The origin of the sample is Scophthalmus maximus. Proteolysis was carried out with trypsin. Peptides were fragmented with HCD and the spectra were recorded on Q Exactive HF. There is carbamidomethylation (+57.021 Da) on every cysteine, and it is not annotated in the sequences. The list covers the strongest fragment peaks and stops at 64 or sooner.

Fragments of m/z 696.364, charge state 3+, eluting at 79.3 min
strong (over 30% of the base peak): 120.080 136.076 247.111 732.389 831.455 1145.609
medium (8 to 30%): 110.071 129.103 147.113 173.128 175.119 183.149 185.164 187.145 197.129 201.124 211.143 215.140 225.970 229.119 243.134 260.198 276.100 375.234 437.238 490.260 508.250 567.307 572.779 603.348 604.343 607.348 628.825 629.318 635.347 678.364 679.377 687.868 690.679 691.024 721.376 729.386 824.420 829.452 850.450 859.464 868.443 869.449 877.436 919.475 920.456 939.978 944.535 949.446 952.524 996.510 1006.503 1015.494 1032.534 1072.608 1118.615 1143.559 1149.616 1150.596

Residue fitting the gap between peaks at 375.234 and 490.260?
Gap: 115.026 | Match: aspartate (D) | Residue mass: 115.027

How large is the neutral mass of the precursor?
M = (m/z − 1.00728) × 3 = 2086.070 Da.

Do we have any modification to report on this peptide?
Yes. Reportable: oxidation on M9.

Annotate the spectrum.
ion	m/z
y1	175.119
y3	375.234
y4	490.260
y5	603.348
y6	732.389
y7	831.455
y8	944.535
y9	1072.608
b2	211.143
b4	437.238
b6	607.348
b7	721.376
b8	868.443
b9	1015.494
b10	1143.559
b8-H2O	850.450
a2	183.149
precursor-NH3^3	690.679
int IS-CO	173.128
int IS	201.124
int EL-CO	215.140
int EV	229.119
int EL	243.134
int M[Oxidation]Q	276.100
F immonium	120.080
b8+i	869.449

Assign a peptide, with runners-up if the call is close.
LPPEVANFM[Oxidation]QLVELDISR
Assignment confidence: secure, 99%

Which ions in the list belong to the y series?
y1, y3, y4, y5, y6, y7, y8 and y9.

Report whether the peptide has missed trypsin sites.
None.

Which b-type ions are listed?
b2, b4, b6, b7, b8, b9 and b10.

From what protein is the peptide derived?
Protein scribble homolog (SCRIB, A0A8D3B1B8), residues 74 to 91 (not unique: other genes encoding it, 2).